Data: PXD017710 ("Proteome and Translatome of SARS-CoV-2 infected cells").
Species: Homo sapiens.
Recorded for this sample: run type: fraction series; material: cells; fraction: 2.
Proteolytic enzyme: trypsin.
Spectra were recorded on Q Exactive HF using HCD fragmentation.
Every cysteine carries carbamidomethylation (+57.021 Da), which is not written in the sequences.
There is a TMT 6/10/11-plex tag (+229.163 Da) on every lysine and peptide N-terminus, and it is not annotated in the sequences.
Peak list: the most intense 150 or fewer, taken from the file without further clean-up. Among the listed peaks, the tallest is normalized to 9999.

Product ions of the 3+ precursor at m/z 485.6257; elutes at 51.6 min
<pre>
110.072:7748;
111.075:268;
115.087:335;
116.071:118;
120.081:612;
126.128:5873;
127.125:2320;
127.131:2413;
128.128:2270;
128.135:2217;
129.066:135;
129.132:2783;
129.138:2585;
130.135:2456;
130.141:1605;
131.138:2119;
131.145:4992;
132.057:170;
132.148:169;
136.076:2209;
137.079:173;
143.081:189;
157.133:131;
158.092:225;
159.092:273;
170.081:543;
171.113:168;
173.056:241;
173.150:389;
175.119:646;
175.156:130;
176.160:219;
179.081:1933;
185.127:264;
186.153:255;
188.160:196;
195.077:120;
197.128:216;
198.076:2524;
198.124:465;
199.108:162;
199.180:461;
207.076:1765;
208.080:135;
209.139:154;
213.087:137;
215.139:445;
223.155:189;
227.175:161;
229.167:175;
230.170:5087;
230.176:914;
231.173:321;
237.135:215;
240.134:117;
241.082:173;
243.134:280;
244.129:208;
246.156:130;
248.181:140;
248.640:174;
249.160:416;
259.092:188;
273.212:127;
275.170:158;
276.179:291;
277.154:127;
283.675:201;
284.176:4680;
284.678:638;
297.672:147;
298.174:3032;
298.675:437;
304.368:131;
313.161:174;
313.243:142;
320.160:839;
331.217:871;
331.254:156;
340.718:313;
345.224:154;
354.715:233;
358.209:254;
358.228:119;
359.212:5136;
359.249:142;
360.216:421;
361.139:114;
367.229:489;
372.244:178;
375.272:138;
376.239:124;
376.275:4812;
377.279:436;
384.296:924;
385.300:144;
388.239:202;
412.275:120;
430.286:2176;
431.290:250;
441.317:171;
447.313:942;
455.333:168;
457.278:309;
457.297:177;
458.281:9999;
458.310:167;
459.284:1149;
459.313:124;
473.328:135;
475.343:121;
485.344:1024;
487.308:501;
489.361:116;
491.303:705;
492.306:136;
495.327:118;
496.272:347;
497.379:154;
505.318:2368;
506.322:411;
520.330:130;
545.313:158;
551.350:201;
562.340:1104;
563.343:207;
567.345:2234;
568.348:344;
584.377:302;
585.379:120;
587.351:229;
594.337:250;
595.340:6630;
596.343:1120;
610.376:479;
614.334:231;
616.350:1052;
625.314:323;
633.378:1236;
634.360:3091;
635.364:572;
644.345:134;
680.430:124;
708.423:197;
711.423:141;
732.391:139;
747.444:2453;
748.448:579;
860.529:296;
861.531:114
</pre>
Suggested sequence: EVHILEEK
Conf.: 99%
Mods: only the fixed ones
Chemical formula: C60[13C]8H113N13[15N]2O19
Calculated mass: 1453.8546 Da
Precursor mass error: +0.4 ppm
Explained intensity: 72%
Source protein: Golgin subfamily A member 4 (GOLGA4, Q13439)
Measured neutral mass: 1453.855 Da
Peak identities: 376.275 y1, 505.318 y2, 634.360 y3, 747.444 y4, 860.529 y5, 359.212 b1, 458.281 b2, 595.340 b3, 298.174 b3++, 708.423 b4, 354.715 b4++, 359.249 y1-NH3, 487.308 y2-H2O, 616.350 y3-H2O, 331.217 a1, 430.286 a2, 567.345 a3, 680.430 a4, 199.180 int. IL-CO, 209.139 int. VH-CO, 215.139 int. LE-CO, 227.175 int. IL, 237.135 int. VH, 241.082 int. EE-H2O, 243.134 int. LE, 259.092 int. EE, 110.072 imm H, 230.170 cleaved tag, 126.128 tag reporter, 127.125 tag reporter, 127.131 tag reporter, 128.128 tag reporter, 128.135 tag reporter, 129.132 tag reporter, 129.138 tag reporter, 130.135 tag reporter, 130.141 tag reporter, 131.138 tag reporter, 131.145 tag reporter, 111.075 imm H 13C, 132.148 tag reporter 13C, 231.173 cleaved tag 13C, 298.675 b3++ 13C, 360.216 b1 13C, 377.279 y1 13C, 431.290 a2 13C, 459.284 b2 13C, 506.322 y2 13C, 568.348 a3 13C, 596.343 b3 13C, 635.364 y3 13C, 748.448 y4 13C, 861.531 y5 13C